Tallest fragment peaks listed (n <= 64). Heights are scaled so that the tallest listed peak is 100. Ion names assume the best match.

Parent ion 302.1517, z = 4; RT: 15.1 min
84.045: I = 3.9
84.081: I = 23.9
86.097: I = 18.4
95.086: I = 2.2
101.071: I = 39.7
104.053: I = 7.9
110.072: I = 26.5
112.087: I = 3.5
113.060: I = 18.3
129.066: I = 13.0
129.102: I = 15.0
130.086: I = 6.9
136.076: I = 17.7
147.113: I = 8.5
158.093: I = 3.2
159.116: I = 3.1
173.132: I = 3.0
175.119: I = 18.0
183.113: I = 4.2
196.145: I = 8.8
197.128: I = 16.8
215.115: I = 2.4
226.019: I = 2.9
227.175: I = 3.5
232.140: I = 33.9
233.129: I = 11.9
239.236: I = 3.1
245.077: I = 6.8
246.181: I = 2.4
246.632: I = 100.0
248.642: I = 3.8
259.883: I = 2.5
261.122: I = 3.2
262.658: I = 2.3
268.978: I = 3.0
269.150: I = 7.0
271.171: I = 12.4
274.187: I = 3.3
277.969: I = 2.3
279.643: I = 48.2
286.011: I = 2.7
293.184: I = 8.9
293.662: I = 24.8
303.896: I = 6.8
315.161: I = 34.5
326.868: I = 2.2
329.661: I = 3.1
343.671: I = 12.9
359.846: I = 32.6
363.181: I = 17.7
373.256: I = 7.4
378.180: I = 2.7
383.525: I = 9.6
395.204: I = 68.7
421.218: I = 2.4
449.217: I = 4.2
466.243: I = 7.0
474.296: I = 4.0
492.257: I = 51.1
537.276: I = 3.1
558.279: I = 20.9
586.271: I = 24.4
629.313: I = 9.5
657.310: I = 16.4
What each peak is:
mz,ion
246.632,y4 2+
395.204,y3
492.257,y4
101.071,a2
315.161,y5 2+
232.140,y2
359.846,y8 3+
110.072,imm(H)
586.271,YREH internal
175.119,y1
136.076,imm(Y)
129.066,b2
233.129,PY-CO internal
383.525,y9 3+
629.313,y5
449.217,y7-NH3 2+
84.045,imm(E-H2O)
112.087,imm(R-NH3)
158.093,y1-NH3
261.122,PY internal
378.180,y3-NH3
215.115,y2-NH3
Sequences that fit:
1. GAYREHPYGR, probability 99%
Mods: none; Chemical formula: C53H76N18O15; Calculated mass: 1204.5738 Da; Error: +3.3 ppm; Matched intensity: 57%; Bonds covered: 7 of 9; Protein: KH domain-containing, RNA-binding, signal transduction-associated protein 1 (KHDRBS1, Q07666)

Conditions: Species sampled: Homo sapiens. Sample conditions: strain: HEK293T; material: cells. Protease used: trypsin. Fragmentation = HCD.